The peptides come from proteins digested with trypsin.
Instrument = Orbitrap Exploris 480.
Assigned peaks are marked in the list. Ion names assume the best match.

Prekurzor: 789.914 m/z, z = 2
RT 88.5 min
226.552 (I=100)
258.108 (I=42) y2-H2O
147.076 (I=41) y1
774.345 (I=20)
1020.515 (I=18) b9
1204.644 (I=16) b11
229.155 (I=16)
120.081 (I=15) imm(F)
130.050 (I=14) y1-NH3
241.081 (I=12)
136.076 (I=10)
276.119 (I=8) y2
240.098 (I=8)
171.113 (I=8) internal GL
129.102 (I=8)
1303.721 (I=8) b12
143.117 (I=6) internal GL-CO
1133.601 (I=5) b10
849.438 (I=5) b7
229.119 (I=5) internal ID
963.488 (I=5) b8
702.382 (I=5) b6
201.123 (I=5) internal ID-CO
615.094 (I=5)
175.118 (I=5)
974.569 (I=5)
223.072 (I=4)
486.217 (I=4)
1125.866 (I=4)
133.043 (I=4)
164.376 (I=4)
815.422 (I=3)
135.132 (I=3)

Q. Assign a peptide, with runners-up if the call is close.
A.
#1 KMIDTLFNGLAVEQ (prob. 99%)

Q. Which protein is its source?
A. Peptide ABC transporter substrate-binding protein (CBS1_06675, A0ABX5QSF3), residues 343 to 356.